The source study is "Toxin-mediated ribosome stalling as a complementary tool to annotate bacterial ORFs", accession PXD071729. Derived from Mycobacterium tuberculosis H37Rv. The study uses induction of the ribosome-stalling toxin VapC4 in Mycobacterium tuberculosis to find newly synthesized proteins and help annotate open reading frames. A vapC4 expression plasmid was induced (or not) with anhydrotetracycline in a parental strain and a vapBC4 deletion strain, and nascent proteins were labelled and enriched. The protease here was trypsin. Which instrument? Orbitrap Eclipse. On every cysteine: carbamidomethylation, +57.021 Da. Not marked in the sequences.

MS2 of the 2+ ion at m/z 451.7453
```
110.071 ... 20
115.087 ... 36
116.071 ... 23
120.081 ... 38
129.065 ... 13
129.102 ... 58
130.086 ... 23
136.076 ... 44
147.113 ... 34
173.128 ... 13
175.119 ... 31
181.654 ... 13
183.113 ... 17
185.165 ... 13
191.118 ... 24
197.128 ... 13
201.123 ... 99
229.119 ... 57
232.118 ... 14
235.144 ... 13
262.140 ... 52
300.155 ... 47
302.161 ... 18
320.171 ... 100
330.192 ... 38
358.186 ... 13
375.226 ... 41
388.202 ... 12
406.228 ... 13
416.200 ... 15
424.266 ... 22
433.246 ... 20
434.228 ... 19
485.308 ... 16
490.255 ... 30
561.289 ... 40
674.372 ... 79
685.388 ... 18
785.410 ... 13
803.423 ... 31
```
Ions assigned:
- 147.113: y1
- 262.140: y2
- 375.226: y3
- 490.255: y4
- 561.289: y5
- 674.372: y6
- 803.423: y7
- 229.119: b2
- 129.102: y1-18
- 130.086: y1-17
- 785.410: y7-18
- 201.123: a2
- 300.155: internal IAD
Leading candidate: VEIADIDK
Estimated probability: 99%
Mods: none
Formula: C39H67N9O15
Monoisotopic mass: 901.4757 Da
Share of listed intensity explained: 49%
Protein: Polyribonucleotide nucleotidyltransferase (pnp, P9WI57)
Residues: 719-726
Protein's organism: Mycobacterium tuberculosis
Observed mass: 901.476 Da